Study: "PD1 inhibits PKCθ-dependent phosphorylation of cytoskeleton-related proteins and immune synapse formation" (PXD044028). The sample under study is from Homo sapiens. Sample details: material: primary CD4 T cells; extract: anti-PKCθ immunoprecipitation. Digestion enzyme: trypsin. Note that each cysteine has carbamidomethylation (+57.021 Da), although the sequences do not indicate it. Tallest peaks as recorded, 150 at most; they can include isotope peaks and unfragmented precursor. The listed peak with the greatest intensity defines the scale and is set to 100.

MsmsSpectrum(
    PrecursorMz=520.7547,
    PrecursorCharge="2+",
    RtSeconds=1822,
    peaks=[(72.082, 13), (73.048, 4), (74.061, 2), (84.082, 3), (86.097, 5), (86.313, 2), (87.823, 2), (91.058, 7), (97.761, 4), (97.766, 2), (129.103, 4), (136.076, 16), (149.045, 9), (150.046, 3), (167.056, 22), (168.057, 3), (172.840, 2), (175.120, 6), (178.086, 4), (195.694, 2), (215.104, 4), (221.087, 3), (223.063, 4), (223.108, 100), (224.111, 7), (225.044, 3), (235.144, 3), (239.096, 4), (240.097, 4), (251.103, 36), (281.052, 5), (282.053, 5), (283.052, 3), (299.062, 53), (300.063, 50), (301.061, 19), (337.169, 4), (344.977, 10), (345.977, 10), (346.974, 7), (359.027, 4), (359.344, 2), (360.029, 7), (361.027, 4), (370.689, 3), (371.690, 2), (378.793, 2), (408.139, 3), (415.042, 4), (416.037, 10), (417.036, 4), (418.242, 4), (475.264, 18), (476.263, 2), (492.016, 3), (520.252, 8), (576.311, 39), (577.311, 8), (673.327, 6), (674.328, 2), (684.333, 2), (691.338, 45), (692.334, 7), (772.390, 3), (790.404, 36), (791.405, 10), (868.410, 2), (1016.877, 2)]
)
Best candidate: SYVDTGGVSR
Probability: 0.99
PTMs: none; Precursor mass error: +1.4 ppm; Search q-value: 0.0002; Organism: Homo sapiens; Measured neutral mass: 1039.495 Da; Residues whose order the peaks leave open: S1-Y2, G7-S9
Annotation:
ion	m/z
V immonium	72.082
T immonium	74.061
Y immonium	136.076
y1	175.120
int(VD)	215.104
a2	223.108
a2 M+1	224.111
b2	251.103
y7-H2O^2	337.169
y4	418.242
y5	475.264
y5 M+1	476.263
y6	576.311
y6 M+1	577.311
y7-H2O	673.327
y7-H2O M+1	674.328
y7	691.338
y8-H2O	772.390
y8	790.404
y8 M+1	791.405